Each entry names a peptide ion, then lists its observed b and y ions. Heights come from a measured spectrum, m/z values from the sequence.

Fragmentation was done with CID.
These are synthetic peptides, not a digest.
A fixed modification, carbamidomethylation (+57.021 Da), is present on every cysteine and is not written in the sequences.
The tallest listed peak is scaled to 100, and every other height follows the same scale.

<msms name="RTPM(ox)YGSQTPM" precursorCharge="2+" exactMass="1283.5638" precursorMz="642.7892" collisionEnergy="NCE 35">
<Mz>247.111 258.156 333.157 348.159 355.209 405.184 469.213 476.217 502.244 519.737 563.249 568.264 620.271 665.308 722.329 783.334 809.361 930.370 937.420 1027.422 1038.467</Mz>
<intensity>57.8 3.5 0.1 11.2 0.1 0.1 0.6 2.1 8.8 22.3 2.3 7.0 5.0 5.9 3.8 5.3 4.1 0.2 17.3 5.0 100.0</intensity>
<ann>"y2+" "b2+" "b5++" "y3+" "b3+" "b7++" "b8++" "y4+" "b4+" "b9++" "y5+" "b10++" "y6+" "b5+" "b6+" "y7+" "b7+" "y8+" "b8+" "y9+" "b9+"</ann>
</msms>

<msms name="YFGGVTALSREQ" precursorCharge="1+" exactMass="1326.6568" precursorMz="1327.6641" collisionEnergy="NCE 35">
<Mz>368.160 425.182 432.220 519.252 524.250 625.298 632.336 696.335 703.373 804.421 809.419 896.451 903.489 960.511 1017.532 1052.552 1164.601 1181.595</Mz>
<intensity>0.1 0.8 2.0 4.3 1.9 1.9 5.4 5.0 10.4 5.2 7.6 3.1 3.6 8.0 23.0 57.1 18.6 100.0</intensity>
<ann>"b3+" "b4+" "y3+" "y4+" "b5+" "b6+" "y5+" "b7+" "y6+" "y7+" "b8+" "b9+" "y8+" "y9+" "y10+" "b10+" "y11+" "b11+"</ann>
</msms>

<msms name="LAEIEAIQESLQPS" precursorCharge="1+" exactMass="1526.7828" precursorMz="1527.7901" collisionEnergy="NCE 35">
<Mz>427.255 444.245 531.277 556.298 627.335 660.320 740.419 788.378 868.477 901.463 972.500 997.520 1084.552 1101.542 1197.636 1214.626 1325.695 1343.669 1414.706 1422.747</Mz>
<intensity>0.1 0.1 0.1 0.4 2.4 0.1 6.0 0.8 5.0 0.2 0.2 16.5 12.7 0.2 22.3 1.9 100.0 0.1 0.1 1.3</intensity>
<ann>"b4+" "y4+" "y5+" "b5+" "b6+" "y6+" "b7+" "y7+" "b8+" "y8+" "y9+" "b9+" "b10+" "y10+" "b11+" "y11+" "b12+" "y12+" "y13+" "b13+"</ann>
</msms>

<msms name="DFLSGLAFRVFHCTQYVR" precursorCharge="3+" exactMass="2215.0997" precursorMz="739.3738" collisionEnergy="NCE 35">
<Mz>219.129 263.103 274.187 283.158 376.187 413.697 437.251 463.219 482.227 504.269 520.240 555.761 565.309 605.295 627.338 633.324 666.357 683.346 695.867 704.361 756.880 775.882 792.399 826.388 826.406 848.941 877.451 890.435 920.967 963.447 971.967 977.509 1007.531 1021.501 1106.599 1110.515 1209.583 1253.668 1390.727 1512.753</Mz>
<intensity>0.1 6.7 0.3 0.5 2.7 0.6 1.3 2.0 4.0 2.1 1.1 2.7 2.4 2.4 2.1 3.5 5.4 7.2 8.9 5.8 14.6 3.2 31.0 9.9 9.9 12.8 39.9 2.9 100.0 6.2 2.8 45.9 1.9 3.8 2.0 1.3 1.0 3.0 0.3 0.1</intensity>
<ann>"y3++" "b2+" "y2+" "y4++" "b3+" "y6++" "y3+" "b4+" "y7++" "b9++" "b5+" "y8++" "y4+" "y9++" "b11++" "b6+" "y5+" "y10++" "b12++" "b7+" "y11++" "b13++" "y12++" "y6+" "b14++" "y13++" "y14++" "b15++" "y15++" "y7+" "b16++" "y16++" "b9+" "b17++" "b10+" "y8+" "y9+" "b11+" "b12+" "y11+"</ann>
</msms>

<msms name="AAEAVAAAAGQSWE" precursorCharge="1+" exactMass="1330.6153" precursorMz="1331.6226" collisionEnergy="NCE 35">
<Mz>421.172 442.230 513.267 549.230 584.304 606.252 655.341 677.289 726.378 748.326 783.400 819.363 890.400 911.458 989.469 998.490 1060.506 1184.569 1189.548 1260.585</Mz>
<intensity>0.3 2.8 8.4 1.5 26.7 2.1 64.5 16.1 91.4 31.5 43.8 24.8 26.9 64.3 6.5 100.0 5.5 54.8 5.5 0.1</intensity>
<ann>"y3+" "b5+" "b6+" "y4+" "b7+" "y5+" "b8+" "y6+" "b9+" "y7+" "b10+" "y8+" "y9+" "b11+" "y10+" "b12+" "y11+" "b13+" "y12+" "y13+"</ann>
</msms>

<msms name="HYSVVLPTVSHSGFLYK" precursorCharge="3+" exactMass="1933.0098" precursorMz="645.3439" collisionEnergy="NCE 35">
<Mz>212.134 244.119 301.130 310.176 314.179 350.195 388.162 398.721 423.260 426.224 449.245 469.740 487.230 519.274 542.295 569.798 570.329 586.298 610.825 618.325 627.350 654.341 674.867 682.852 699.382 714.382 724.401 756.386 773.935 796.435 812.928 817.451 851.441 894.459 897.483 898.983 938.473 996.551 1037.542 1083.583 1138.589 1220.642 1235.642 1307.674 1348.726 1447.794 1546.863</Mz>
<intensity>0.4 1.1 40.0 7.1 0.9 1.5 3.3 4.4 3.8 10.9 3.3 16.2 6.9 9.6 6.5 5.2 8.4 18.6 10.8 77.5 34.3 4.0 25.9 6.0 40.8 24.0 15.9 13.7 14.7 1.7 21.4 100.0 19.2 19.2 5.8 45.2 33.1 5.3 7.0 4.2 4.9 0.3 33.8 0.2 2.8 0.6 0.1</intensity>
<ann>"y3++" "b4++" "b2+" "y2+" "y5++" "b6++" "b3+" "b7++" "y3+" "y7++" "b8++" "y8++" "b4+" "y9++" "b10++" "y10++" "y4+" "b5+" "b11++" "y11++" "y5+" "b12++" "y12++" "b13++" "b6+" "y6+" "y13++" "b14++" "y14++" "b7+" "b15++" "y15++" "y7+" "b16++" "b8+" "y16++" "y8+" "b9+" "y9+" "b10+" "y10+" "b11+" "y11+" "b12+" "y12+" "y13+" "y14+"</ann>
</msms>

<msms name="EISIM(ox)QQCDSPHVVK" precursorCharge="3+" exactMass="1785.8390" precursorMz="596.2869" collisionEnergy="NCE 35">
<Mz>173.128 241.658 243.134 246.181 290.184 330.166 333.700 345.250 391.214 443.250 471.229 482.309 535.258 579.361 590.285 599.288 666.393 672.805 718.344 721.806 729.347 771.340 772.863 781.420 820.874 829.405 941.451 1006.433 1069.510 1121.460 1197.568 1208.492</Mz>
<intensity>0.3 0.8 1.7 1.8 1.1 0.4 4.3 1.1 2.8 0.2 9.9 0.5 10.3 7.3 5.1 1.5 2.1 100.0 0.3 0.5 8.3 0.8 38.0 2.5 1.5 2.1 0.9 0.4 0.1 0.3 0.1 0.1</intensity>
<ann>"y3++" "y4++" "b2+" "y2+" "y5++" "b3+" "y6++" "y3+" "y7++" "b4+" "y8++" "y4+" "y9++" "y5+" "b5+" "y10++" "y6+" "y11++" "b6+" "b12++" "y12++" "b13++" "y13++" "y7+" "b14++" "y14++" "y8+" "b8+" "y9+" "b9+" "y10+" "b10+"</ann>
</msms>